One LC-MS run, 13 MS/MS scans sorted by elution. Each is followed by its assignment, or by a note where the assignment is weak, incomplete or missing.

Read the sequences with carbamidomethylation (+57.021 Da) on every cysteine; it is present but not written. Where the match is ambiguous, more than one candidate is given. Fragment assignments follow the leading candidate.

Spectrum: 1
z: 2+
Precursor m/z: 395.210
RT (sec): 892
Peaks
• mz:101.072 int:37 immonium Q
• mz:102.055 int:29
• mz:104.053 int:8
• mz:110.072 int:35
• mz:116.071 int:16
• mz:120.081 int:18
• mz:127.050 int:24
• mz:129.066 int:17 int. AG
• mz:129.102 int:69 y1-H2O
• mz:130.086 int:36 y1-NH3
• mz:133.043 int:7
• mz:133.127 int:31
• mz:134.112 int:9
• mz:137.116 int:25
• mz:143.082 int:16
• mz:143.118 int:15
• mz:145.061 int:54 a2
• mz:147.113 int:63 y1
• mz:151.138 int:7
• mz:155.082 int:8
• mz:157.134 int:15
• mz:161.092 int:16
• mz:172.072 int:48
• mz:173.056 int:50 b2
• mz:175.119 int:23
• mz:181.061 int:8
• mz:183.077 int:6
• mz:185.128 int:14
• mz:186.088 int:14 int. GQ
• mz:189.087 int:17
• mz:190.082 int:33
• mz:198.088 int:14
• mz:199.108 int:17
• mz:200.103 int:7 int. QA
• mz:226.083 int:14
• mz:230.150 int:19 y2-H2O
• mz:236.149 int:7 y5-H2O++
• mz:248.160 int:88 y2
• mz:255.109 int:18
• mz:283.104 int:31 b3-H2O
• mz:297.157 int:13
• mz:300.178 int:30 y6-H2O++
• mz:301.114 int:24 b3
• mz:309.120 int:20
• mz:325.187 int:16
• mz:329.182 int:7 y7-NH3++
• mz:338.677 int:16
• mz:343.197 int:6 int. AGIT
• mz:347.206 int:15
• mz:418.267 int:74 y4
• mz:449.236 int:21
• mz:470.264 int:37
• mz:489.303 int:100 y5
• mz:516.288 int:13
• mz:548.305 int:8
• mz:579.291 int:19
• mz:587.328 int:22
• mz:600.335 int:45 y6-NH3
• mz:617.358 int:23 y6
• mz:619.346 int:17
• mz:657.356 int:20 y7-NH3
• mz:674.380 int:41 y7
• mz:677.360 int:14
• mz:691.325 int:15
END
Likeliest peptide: N(deam)GQAGITK
Estimated probability: 99%

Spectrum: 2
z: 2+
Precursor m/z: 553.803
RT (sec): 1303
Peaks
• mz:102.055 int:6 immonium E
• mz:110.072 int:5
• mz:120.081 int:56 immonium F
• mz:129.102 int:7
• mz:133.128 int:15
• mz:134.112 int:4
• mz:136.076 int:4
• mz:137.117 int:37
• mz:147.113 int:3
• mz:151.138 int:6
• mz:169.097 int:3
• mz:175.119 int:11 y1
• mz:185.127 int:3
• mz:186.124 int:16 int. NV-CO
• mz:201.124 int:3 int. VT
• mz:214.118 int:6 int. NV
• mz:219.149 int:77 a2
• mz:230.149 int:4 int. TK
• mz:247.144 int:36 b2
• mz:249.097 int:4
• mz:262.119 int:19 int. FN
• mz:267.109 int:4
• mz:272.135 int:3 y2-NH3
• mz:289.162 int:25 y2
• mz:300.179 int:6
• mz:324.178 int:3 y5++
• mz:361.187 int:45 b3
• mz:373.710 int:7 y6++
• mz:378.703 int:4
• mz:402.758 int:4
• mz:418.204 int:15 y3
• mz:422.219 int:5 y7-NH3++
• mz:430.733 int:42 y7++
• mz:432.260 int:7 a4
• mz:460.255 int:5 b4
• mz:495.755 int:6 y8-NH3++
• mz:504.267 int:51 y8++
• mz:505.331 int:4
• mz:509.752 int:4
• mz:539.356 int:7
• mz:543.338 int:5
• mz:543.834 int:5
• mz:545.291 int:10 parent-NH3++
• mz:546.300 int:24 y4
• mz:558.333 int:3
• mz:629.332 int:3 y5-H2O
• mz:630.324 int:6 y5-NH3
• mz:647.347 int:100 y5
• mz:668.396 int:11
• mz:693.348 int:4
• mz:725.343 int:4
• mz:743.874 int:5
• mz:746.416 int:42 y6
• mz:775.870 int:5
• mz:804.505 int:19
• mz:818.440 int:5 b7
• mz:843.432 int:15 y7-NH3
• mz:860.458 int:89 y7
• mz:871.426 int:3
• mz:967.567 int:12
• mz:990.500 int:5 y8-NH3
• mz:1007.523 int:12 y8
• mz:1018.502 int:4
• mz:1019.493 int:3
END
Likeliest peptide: VFNVTKENR
Estimated probability: 99%

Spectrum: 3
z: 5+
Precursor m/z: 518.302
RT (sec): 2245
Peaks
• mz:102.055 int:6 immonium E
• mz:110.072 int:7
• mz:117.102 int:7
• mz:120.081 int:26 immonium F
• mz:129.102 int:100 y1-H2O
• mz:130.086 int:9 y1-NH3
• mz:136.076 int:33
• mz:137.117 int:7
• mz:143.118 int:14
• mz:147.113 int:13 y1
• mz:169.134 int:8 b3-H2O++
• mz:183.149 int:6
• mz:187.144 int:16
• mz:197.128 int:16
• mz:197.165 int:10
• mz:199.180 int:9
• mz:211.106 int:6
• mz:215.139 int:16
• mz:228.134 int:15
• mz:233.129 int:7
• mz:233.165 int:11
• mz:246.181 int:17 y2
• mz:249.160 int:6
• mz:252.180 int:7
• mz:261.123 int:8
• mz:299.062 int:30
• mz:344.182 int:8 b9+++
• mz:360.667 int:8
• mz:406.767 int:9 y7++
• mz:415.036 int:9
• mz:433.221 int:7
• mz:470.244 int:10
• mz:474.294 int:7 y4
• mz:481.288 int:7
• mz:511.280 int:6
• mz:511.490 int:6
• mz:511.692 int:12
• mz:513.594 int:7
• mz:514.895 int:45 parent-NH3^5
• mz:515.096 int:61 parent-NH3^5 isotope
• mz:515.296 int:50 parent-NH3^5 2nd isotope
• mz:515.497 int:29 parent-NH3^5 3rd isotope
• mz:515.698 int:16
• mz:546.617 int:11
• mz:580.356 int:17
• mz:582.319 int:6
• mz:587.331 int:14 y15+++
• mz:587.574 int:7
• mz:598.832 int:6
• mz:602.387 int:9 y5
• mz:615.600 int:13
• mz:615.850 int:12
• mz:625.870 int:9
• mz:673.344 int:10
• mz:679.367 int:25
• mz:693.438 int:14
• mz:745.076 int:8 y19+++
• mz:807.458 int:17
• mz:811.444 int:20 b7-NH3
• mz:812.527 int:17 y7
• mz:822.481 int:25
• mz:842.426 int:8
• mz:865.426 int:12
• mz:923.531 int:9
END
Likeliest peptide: KIIKEESDSFKENVKPIKVEVK
Estimated probability: 90%

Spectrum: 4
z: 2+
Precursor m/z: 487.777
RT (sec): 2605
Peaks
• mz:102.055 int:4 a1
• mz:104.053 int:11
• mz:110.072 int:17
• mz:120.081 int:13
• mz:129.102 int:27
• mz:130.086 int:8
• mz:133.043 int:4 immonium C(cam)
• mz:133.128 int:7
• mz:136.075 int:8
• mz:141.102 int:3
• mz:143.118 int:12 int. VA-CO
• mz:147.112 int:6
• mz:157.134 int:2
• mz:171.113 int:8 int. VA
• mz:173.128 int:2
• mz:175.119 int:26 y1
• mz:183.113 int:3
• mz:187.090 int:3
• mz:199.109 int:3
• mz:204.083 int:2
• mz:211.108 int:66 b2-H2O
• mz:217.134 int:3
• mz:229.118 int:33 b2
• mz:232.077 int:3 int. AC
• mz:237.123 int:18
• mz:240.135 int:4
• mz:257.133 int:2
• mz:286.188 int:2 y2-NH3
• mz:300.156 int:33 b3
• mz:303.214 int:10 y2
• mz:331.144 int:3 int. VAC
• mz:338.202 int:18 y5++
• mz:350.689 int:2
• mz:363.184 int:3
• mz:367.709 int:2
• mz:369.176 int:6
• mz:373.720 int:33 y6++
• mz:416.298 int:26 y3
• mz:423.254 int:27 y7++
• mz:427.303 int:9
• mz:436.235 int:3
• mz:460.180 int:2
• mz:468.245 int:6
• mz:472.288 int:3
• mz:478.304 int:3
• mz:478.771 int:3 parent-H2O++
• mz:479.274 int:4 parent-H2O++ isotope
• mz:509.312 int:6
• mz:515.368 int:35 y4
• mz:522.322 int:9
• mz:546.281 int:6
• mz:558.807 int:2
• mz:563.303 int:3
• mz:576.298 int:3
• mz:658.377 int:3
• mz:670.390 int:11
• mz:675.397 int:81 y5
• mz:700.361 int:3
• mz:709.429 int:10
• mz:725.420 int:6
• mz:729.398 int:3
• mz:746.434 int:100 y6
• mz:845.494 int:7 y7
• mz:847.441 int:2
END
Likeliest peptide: (ac)-SVACVLKR
Estimated probability: 99%

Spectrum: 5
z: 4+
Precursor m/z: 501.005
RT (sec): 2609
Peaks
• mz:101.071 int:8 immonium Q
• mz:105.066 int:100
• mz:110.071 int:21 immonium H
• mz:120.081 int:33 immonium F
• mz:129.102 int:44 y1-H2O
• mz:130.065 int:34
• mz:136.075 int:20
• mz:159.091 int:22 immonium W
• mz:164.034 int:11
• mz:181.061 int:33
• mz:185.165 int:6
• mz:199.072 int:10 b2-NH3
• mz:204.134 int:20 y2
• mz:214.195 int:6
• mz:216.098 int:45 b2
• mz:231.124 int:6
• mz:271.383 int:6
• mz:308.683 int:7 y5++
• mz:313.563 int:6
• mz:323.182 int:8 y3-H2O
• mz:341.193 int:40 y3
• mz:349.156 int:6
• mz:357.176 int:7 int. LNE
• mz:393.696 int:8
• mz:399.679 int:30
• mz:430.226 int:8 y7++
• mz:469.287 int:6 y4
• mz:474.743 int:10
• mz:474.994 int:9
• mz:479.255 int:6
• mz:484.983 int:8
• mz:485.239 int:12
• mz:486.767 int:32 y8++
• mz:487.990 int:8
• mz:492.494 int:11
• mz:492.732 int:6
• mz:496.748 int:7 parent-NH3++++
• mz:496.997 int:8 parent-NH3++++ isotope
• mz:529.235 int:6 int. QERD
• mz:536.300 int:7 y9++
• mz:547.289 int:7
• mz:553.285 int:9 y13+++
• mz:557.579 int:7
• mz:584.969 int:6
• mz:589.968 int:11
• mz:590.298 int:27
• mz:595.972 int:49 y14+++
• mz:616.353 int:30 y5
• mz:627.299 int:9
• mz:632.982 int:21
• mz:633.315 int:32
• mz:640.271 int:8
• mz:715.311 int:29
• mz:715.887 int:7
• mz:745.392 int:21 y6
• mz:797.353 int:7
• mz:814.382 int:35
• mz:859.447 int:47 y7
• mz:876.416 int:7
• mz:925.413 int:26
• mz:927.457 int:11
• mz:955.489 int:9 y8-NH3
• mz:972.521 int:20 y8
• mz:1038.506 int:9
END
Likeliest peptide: SQQERDWVLNEFKHGK
Estimated probability: 99%

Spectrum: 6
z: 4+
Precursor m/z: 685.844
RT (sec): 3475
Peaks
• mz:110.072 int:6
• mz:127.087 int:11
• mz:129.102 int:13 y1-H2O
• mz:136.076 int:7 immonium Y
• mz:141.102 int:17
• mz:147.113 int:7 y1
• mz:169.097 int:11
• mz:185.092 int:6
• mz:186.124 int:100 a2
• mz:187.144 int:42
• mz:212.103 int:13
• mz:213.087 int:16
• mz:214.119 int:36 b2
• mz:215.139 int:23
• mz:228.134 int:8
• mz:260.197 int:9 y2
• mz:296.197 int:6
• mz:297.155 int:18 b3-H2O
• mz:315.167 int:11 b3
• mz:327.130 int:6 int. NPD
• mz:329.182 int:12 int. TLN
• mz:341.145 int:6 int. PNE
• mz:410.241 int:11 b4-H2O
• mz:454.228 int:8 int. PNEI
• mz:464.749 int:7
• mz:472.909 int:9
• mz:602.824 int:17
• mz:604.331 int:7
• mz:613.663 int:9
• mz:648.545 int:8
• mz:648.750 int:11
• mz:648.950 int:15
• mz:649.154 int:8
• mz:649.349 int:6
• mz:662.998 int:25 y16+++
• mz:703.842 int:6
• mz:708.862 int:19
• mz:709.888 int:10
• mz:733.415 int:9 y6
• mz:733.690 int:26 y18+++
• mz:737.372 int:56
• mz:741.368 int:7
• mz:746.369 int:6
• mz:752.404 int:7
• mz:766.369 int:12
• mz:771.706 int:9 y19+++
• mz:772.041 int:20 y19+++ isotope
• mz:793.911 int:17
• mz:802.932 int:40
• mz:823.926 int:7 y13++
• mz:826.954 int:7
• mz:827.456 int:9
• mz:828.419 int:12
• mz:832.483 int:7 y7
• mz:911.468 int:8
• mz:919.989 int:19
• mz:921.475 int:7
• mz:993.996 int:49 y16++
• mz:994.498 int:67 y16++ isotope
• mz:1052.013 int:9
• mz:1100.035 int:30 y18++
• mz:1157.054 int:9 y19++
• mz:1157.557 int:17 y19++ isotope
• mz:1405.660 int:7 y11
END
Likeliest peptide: NVTLNPDPNEIKSYCYVSKEELK
Estimated probability: 99%

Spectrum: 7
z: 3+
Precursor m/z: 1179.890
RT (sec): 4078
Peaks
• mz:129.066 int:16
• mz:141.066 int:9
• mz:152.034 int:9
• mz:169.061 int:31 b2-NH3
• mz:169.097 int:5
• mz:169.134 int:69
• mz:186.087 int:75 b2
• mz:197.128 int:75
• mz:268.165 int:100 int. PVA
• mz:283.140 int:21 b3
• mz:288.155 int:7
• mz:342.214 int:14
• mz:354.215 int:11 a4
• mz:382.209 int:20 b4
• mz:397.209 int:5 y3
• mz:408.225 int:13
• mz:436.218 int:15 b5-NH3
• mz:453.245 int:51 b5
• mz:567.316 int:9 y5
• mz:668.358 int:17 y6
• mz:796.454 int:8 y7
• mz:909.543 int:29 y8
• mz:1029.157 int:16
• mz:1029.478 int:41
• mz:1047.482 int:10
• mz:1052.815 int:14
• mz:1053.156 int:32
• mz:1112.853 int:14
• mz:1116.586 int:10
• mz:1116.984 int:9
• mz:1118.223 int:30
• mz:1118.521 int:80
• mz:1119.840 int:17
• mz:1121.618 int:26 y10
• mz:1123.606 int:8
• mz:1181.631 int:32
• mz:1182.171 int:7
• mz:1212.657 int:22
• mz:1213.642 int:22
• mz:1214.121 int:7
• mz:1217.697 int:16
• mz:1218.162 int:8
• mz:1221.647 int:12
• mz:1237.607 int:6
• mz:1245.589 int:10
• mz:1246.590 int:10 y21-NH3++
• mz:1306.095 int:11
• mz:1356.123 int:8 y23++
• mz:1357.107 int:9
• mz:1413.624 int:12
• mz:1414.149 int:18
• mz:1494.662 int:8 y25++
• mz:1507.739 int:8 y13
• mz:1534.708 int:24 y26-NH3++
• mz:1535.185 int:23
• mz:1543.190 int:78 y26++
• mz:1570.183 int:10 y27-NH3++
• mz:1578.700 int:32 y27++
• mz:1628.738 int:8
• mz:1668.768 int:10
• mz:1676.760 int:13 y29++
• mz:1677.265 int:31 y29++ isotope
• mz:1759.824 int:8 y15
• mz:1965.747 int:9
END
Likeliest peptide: GQPVAPYNTTQFLMDDHDQEEPDLKTGLYSK
Estimated probability: 90%

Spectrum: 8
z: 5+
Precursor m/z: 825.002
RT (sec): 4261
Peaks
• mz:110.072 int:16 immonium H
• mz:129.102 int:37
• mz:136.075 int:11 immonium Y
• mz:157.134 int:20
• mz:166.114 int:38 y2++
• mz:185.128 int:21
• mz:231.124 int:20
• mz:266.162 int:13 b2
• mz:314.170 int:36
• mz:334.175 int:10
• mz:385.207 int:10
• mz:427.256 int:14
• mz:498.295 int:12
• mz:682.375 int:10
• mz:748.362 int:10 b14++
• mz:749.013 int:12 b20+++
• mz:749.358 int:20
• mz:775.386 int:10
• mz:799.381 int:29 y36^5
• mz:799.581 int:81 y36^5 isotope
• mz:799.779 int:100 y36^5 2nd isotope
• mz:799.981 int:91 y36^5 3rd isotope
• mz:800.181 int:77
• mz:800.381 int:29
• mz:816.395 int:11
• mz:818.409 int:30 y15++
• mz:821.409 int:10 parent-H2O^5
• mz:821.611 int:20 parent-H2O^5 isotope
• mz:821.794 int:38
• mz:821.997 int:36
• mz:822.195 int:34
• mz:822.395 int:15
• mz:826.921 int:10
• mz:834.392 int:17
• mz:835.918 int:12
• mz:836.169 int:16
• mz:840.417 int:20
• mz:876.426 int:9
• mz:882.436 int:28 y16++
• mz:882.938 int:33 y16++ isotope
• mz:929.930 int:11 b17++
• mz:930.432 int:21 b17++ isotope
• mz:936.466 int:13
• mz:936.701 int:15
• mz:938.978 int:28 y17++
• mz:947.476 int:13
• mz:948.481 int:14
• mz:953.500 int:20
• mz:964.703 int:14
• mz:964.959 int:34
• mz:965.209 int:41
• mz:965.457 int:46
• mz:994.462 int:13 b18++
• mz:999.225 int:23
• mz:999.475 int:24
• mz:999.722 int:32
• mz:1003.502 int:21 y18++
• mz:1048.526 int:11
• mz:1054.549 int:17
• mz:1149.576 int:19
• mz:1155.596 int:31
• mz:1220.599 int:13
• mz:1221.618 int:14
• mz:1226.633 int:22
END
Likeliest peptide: KHDSGAADLERVTDYAEEKEIQSSNLETAMSVIGDRR
Estimated probability: 90%

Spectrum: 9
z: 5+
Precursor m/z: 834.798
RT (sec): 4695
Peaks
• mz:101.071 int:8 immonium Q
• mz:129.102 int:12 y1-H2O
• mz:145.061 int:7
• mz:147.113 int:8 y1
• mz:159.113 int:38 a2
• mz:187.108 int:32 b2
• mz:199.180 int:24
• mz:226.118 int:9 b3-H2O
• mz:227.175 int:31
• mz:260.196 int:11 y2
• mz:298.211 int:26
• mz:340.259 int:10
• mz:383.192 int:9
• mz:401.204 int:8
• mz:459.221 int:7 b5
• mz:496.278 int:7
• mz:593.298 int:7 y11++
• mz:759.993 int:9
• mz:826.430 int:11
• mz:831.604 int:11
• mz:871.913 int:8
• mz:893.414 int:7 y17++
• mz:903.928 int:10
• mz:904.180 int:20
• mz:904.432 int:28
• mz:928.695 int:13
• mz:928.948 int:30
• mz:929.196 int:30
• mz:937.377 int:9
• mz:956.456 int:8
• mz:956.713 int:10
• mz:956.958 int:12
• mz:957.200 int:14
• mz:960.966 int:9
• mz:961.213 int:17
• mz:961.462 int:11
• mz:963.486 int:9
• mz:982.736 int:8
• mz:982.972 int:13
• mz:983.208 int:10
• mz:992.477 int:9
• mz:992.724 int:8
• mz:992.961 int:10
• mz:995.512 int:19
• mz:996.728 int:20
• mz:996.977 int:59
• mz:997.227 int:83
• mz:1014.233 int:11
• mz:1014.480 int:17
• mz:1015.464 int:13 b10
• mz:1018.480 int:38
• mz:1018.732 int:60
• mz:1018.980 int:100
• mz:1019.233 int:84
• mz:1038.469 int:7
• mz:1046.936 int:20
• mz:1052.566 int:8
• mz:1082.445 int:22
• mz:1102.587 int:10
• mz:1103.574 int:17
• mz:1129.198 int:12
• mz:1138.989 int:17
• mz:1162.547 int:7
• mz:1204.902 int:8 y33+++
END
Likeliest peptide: VSGSQVEVNDIKNAFERGEDPLAGDQNDHDMDSIAGVLK
Estimated probability: 60%

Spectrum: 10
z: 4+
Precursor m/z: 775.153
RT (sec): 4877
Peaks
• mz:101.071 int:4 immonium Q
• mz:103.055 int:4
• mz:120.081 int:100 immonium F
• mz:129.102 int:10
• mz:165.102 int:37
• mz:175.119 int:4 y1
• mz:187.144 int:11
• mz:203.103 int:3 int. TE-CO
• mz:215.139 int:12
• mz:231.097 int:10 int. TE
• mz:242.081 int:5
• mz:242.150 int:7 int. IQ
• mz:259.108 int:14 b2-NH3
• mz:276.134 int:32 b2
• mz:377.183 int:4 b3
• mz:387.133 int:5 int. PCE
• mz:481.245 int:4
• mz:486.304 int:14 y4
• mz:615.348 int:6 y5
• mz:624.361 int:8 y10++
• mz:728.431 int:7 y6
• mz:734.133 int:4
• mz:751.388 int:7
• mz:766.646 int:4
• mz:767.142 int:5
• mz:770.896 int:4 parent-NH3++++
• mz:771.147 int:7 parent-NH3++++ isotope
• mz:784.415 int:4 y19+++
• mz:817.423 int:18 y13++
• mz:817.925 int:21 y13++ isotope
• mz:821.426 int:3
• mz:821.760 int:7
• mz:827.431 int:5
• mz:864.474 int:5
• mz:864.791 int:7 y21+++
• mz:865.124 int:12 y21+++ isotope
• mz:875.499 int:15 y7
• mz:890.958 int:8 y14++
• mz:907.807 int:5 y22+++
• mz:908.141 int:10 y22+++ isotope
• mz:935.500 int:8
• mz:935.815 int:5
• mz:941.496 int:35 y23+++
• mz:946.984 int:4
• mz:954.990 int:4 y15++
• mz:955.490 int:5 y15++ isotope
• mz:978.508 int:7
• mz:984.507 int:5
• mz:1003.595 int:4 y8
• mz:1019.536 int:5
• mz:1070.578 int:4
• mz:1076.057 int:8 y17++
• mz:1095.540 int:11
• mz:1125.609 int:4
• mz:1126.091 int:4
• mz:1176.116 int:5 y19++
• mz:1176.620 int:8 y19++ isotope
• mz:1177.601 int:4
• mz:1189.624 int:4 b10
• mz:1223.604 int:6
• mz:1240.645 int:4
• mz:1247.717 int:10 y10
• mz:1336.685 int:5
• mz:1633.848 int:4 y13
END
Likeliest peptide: FQTEIQTVNKQFPCEPFKFLEPTLR
Estimated probability: 99%
Further peaks fit a co-eluting peptide: TILQCALNRPAFF/2 at m/z 775.92, with 215.139 b2, 481.245 y4, 751.388 y6, 864.474 y7, 1070.578 b9, 1095.540 y9, 1223.604 y10, 1336.685 y11

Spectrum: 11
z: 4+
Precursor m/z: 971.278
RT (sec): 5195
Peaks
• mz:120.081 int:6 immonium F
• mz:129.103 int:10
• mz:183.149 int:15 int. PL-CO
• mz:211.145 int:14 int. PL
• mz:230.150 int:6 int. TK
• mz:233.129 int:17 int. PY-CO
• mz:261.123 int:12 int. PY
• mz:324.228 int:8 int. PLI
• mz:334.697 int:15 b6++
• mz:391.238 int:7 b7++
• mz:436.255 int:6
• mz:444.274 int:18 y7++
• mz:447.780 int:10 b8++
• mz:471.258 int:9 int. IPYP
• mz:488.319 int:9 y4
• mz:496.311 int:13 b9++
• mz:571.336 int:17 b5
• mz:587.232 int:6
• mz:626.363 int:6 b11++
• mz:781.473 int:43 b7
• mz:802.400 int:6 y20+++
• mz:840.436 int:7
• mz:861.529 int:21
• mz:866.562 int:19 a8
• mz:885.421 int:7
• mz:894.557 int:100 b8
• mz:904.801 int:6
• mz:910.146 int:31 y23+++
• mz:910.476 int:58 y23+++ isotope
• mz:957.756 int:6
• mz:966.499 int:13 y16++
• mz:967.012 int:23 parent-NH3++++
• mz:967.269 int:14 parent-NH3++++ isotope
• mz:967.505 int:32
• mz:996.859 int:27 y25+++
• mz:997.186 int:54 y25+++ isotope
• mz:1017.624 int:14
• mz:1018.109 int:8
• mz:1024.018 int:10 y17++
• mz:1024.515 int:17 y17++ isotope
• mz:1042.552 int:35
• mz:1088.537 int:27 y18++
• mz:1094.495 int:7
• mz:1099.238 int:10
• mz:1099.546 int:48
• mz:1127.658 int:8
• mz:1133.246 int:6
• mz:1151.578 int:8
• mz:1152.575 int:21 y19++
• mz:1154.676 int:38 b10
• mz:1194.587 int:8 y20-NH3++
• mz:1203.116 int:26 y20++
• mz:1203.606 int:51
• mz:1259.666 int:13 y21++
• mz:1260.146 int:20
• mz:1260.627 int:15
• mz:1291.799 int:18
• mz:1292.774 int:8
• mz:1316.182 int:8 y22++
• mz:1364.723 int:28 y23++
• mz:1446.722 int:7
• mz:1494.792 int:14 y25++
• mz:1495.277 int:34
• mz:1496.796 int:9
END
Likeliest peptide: RFPVAPLIPYPLITKEDINAIEMEEDKRDLISR
Estimated probability: 90%

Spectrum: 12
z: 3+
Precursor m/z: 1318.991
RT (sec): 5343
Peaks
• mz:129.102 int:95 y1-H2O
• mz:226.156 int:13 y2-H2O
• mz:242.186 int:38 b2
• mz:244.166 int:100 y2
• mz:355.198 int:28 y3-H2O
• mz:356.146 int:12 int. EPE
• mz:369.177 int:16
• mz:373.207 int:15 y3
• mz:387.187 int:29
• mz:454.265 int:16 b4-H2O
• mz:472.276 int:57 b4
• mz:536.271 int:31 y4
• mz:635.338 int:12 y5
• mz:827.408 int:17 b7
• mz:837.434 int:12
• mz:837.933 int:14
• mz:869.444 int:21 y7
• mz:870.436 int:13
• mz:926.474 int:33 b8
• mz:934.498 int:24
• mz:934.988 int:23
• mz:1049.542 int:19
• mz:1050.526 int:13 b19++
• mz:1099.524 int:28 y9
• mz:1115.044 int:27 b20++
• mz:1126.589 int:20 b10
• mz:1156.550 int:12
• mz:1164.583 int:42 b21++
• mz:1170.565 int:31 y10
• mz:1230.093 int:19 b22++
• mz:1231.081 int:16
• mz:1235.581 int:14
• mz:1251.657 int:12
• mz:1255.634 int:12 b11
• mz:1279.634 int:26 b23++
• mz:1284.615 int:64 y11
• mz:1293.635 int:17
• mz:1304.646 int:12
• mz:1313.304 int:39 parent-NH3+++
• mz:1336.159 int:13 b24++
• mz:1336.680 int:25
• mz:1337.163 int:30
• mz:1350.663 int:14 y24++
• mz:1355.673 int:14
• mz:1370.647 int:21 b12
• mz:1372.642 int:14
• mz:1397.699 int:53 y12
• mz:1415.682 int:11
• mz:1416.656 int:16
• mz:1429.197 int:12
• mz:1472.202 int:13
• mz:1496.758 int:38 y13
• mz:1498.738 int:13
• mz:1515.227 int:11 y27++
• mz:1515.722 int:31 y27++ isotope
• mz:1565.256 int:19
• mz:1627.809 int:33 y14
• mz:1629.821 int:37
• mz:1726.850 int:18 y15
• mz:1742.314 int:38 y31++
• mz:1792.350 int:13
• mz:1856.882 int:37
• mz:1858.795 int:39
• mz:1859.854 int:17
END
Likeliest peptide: LKTEPEEVSIEDSAQSDLKEVMVLNATESFVYEPK
Estimated probability: 99%

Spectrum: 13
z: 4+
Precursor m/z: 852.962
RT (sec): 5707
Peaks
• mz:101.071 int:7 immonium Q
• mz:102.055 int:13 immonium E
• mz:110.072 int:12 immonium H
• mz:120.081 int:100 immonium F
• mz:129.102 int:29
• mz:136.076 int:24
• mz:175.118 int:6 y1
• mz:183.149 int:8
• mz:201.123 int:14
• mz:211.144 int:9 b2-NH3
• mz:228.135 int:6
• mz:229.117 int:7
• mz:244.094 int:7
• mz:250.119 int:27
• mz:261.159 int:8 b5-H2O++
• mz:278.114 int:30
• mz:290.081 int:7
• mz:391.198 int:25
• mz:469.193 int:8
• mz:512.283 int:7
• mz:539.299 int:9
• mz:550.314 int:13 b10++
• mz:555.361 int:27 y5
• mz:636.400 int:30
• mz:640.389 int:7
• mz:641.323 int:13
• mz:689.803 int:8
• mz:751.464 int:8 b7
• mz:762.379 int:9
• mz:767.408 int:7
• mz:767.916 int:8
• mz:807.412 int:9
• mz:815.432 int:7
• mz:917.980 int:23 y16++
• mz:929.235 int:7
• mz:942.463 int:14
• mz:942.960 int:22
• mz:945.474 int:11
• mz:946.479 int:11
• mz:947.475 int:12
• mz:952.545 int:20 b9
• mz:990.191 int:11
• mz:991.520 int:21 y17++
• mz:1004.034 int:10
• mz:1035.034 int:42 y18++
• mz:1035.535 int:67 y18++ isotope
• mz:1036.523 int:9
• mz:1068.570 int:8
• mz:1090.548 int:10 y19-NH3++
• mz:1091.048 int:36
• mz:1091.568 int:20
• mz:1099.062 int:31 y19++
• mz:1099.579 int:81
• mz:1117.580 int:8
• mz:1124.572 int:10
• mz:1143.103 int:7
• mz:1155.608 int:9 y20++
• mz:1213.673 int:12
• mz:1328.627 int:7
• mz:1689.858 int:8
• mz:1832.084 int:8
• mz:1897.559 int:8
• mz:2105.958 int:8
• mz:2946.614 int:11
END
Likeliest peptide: KVVDPIVSNFLQSFETAIEHNKEVEPLLGR
Estimated probability: 90%

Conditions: The sample derives from Homo sapiens. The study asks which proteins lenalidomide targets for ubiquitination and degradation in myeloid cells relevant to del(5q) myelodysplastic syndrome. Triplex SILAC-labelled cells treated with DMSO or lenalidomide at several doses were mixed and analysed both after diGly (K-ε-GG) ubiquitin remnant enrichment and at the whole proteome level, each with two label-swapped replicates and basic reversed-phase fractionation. Experimental condition: extract: whole proteome; method: triplex SILAC (light/medium/heavy), basic reversed-phase fractionation, Q Exactive; silac mix: light DMSO, medium lenalidomide 1 uM, heavy lenalidomide 10 uM; fraction: 03. Proteins were proteolysed with trypsin. Fragmentation = HCD.